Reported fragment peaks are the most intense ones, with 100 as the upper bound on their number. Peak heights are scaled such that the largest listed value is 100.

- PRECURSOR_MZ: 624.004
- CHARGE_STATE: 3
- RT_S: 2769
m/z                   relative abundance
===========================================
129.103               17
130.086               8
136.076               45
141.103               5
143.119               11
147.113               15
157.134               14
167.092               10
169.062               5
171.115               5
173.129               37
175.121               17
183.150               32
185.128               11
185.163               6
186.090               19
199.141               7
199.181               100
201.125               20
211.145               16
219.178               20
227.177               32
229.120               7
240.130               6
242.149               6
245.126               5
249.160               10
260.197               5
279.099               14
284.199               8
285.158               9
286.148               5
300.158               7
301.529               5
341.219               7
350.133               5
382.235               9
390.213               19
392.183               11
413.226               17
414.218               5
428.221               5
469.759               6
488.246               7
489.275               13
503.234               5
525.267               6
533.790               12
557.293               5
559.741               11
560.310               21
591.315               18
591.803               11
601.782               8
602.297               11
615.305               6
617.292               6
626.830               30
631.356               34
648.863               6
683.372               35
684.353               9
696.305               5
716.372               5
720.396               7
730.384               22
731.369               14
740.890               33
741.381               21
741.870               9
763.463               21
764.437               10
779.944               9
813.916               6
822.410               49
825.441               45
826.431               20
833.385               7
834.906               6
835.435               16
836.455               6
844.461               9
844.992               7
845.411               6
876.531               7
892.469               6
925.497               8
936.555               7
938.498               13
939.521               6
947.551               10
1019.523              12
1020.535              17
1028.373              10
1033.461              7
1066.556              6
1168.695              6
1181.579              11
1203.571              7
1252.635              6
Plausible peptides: {"LLYDLADQLH(cam)AAVGASR": "medium, 75%"}
Measured neutral mass: 1868.990 Da
Fragment ions: Imm-Y (136.08) | LA-28 internal (157.13) | y1 (175.12) | LA internal (185.13) | a2 (199.18) | DL-28 internal (201.13) | b2 (227.18) | DL internal (229.12) | QL internal (242.15) | y2-17 (245.13) | YD internal (279.10) | y4 (390.21) | LYD internal (392.18) | y8^2 (413.23) | y9^2 (469.76) | y5 (489.28) | y10^2 (533.79) | y6 (560.31) | y11^2 (591.32) | y12^2 (626.83) | y7 (631.36) | y13^2 (683.37) | b13^2 (740.89) | y15^2 (822.41) | y8 (825.44) | y9 (938.50) | y10 (1066.56) | y11 (1181.58) | y12 (1252.64)

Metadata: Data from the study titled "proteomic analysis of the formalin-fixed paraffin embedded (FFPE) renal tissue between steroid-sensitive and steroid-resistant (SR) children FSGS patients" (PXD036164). The sample under study is from Homo sapiens. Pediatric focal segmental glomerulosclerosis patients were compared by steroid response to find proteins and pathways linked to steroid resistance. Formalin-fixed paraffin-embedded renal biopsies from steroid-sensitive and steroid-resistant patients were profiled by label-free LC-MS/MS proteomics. Conditions of this sample: material: kidney biopsy, formalin-fixed paraffin-embedded; clinical group: focal segmental glomerulosclerosis (children). Proteolysis: trypsin. The fragmentation method was HCD, and the measurements were made on Q Exactive HF.